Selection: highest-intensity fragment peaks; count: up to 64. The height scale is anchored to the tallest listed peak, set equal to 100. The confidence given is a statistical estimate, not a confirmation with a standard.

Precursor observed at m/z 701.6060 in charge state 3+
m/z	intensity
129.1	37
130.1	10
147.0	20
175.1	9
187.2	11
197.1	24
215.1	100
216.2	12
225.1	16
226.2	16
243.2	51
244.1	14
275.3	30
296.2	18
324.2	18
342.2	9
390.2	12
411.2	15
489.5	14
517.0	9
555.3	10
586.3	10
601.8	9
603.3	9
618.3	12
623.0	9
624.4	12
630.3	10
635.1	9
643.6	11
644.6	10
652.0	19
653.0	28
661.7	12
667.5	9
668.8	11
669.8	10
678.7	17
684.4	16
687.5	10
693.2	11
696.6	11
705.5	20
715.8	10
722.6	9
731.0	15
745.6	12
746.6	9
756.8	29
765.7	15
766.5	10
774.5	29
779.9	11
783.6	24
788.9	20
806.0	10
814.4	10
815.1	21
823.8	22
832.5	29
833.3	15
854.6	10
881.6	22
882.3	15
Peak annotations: 129.1 -> y1-H2O | 147.0 -> y1 | 215.1 -> a2 | 225.1 -> b2-H2O | 243.2 -> b2 | 275.3 -> y2 | 324.2 -> b3-H2O | 342.2 -> b3 | 390.2 -> y3 | 489.5 -> y4 | 603.3 -> b6 | 618.3 -> y5 | 705.5 -> y6 | 881.6 -> y16²⁺
Candidate: ELVSSSSSGS[+79.9663]DS[+79.9663]DSEVDKK [very weak]; else ELVSSS[+79.9663]SS[+79.9663]GSDSDSEVDKK [very weak]; else ELVSSSS[+79.9663]S[+79.9663]GSDSDSEVDKK [very weak]; else ELVSSS[+79.9663]S[+79.9663]SGSDSDSEVDKK [very weak]
Localization is not certain.
Neutral mass: 2101.796 Da

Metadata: Sample source (organism): Homo sapiens. The instrument in this experiment was Orbitrap Fusion Lumos. The fragment scans are low resolution (about ±0.5 m/z).